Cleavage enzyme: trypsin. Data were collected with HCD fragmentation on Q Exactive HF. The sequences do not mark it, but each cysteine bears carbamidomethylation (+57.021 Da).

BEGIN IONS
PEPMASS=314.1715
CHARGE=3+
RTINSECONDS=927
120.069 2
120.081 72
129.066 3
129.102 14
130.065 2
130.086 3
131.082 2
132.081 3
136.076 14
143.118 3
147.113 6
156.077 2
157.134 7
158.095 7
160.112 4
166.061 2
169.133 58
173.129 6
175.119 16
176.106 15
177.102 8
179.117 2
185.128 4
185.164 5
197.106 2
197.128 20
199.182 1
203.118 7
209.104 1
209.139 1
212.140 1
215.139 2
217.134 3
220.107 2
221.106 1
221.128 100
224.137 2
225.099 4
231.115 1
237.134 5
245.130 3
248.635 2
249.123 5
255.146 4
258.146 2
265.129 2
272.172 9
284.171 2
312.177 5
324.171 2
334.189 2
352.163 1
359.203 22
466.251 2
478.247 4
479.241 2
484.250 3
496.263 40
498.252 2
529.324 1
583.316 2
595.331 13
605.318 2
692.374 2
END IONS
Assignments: y1 +R = 175.119, y2 +P = 272.172, y3 +S = 359.203, y4 +H = 496.263, y4(2+) = 248.635, y5 +V = 595.331, b2 +TF = 249.123, y2-NH3 = 255.146, y4-NH3 = 479.241, b2-H2O = 231.115, a2 = 221.128, PV-CO internal = 169.133, PV internal = 197.128, VH-CO internal = 209.139, FP-CO internal = 217.134, HS internal = 225.099, VH internal = 237.134, FP internal = 245.130, PVH internal = 334.189, imm(F) = 120.081
Call: TFPVHSPR
Estimated confidence: 99%
Precursor error: +0.0 ppm | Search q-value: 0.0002 | Measured neutral mass: 939.493 Da | Stretches of unproven order: T1-F2